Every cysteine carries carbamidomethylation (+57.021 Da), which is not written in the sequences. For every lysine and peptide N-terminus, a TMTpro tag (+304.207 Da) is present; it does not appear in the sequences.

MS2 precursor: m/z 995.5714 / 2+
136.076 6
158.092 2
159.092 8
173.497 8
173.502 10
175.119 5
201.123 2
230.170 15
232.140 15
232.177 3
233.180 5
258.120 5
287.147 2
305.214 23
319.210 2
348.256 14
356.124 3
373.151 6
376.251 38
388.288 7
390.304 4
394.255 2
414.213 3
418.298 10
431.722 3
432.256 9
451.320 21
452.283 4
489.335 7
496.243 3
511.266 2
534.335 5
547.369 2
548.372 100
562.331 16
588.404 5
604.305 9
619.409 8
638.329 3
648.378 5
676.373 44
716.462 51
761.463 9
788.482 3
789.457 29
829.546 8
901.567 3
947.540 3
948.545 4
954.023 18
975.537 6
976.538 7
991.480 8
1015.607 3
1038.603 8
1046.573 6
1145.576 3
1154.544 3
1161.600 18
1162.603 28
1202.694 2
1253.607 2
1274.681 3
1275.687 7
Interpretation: AWNIWADIPAPK
Confidence: confident
Other possibilities: none close
PTMs: only the fixed ones
Formula: C83[13C]14H146N18[15N]4O22
Calculated mass: 1989.1333 Da
Error: -2.5 ppm
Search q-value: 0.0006
Protein: Alpha-aminoadipic semialdehyde dehydrogenase (Aldh7a1, Q64057)
Location: 98-109
Observed mass: 1989.128 Da
Matched peaks:
m/z 159.092: imm W
m/z 305.214: whole tag
m/z 348.256: a1+
m/z 373.151: internal WAD
m/z 376.251: b1+
m/z 414.213: internal WNI
m/z 451.320: y1+
m/z 534.335: a2+
m/z 548.372: y2+
m/z 562.331: b2+
m/z 619.409: y3+
m/z 648.378: a3+
m/z 676.373: b3+
m/z 716.462: y4+
m/z 761.463: a4+
m/z 789.457: b4+
m/z 829.546: y5+
m/z 947.540: a5+
m/z 948.545: a5+ isotope
m/z 975.537: b5+
m/z 976.538: b5+ isotope
m/z 1015.607: y7+
m/z 1046.573: b6+
m/z 1161.600: b7+
m/z 1274.681: b8+

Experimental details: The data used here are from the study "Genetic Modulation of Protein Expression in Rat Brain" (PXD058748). In terms of species, the sample is from Rattus norvegicus. Peptides were produced with trypsin as the protease. MS instrument: Orbitrap Fusion | fragmentation: HCD.